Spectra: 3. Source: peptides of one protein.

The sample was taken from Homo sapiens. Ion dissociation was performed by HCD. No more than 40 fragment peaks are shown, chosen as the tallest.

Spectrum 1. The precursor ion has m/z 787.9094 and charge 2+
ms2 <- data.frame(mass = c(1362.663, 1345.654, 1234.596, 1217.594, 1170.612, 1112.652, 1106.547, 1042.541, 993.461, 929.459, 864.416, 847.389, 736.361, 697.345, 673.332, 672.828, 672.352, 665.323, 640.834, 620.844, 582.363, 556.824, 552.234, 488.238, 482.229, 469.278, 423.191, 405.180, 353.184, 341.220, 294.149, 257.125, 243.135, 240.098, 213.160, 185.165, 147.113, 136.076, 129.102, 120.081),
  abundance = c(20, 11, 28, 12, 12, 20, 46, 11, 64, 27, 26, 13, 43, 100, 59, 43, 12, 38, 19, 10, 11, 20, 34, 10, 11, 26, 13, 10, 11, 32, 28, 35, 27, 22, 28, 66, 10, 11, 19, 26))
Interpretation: LVQQLEQALEEM(ox)K [99%]
Marked peaks: y1-18 129.102; y1 147.113; a2 185.165; b2 213.160; int LE 243.135; int QQ 257.125; y2 294.149; b3 341.220; y3-18 405.180; y3 423.191; b4 469.278; y4-64 488.238; y4 552.234; b5 582.363; y5 665.323; y11-18(2+) 672.828; y11-18(2+) isotope 673.332; y6 736.361; y7-17 847.389; y7 864.416; y8-64 929.459; y8 993.461; y9-64 1042.541; y9 1106.547; y10 1234.596; y11 1362.663

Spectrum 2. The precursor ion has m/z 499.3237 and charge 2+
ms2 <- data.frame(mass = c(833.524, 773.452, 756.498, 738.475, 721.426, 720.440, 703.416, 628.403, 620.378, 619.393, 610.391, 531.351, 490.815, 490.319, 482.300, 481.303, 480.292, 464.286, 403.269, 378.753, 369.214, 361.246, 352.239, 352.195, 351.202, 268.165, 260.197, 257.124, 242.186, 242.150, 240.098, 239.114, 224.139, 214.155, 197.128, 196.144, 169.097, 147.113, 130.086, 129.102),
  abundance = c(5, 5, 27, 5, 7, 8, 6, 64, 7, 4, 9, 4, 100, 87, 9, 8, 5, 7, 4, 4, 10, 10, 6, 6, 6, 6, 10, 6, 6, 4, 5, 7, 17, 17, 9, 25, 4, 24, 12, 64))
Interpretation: QIKPAVTIK [99%]
Marked peaks: y1-18 129.102; y1-17 130.086; y1 147.113; int PA 169.097; a2 214.155; b2-18 224.139; b2 242.150; y2-18 242.186; y2 260.197; int PAV 268.165; b3-18 352.239; y3 361.246; int PAVT 369.214; y7(2+) 378.753; int PAVTI 482.300; parent-18(2+) 490.319; parent-17(2+) 490.815; y5 531.351; y6-18 610.391; b6-18 619.393; b6-17 620.378; y6 628.403; b7-18 720.440; b7-17 721.426; y7 756.498; b8-18 833.524

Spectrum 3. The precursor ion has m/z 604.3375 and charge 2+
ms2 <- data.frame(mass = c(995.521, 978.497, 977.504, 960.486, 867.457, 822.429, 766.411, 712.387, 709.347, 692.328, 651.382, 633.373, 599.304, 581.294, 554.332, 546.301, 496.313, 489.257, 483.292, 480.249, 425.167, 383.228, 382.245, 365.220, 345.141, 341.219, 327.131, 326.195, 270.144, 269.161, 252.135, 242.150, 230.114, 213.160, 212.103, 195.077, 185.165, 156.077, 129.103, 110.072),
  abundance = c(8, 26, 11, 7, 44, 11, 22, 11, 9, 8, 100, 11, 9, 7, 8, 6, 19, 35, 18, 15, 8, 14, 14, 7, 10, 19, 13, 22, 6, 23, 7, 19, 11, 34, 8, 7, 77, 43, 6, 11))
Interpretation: VLQTDPATLLH [99%]
Marked peaks: H immonium 110.072; y1 156.077; a2 185.165; int QT-18 212.103; b2 213.160; int QT 230.114; int LQ 242.150; int PAT-18 252.135; y2 269.161; int PAT 270.144; y6(2+) 326.195; int QTD-18 327.131; b3 341.219; int QTD 345.141; y3 382.245; int PATL 383.228; y4 483.292; y9-18(2+) 489.257; int PATLL 496.313; y5 554.332; y6-18 633.373; y6 651.382; y7 766.411; y8 867.457; y9-18 977.504; y9-17 978.497; y9 995.521

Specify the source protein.
COMM domain-containing protein 2 (COMMD2, Q86X83).

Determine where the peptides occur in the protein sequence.
QIKPAVTIK (143-151), VLQTDPATLLH (164-174), LVQQLEQALEEMK (175-187).

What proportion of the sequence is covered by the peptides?
Residues covered: 33; residues in the protein: 199; coverage: 17%.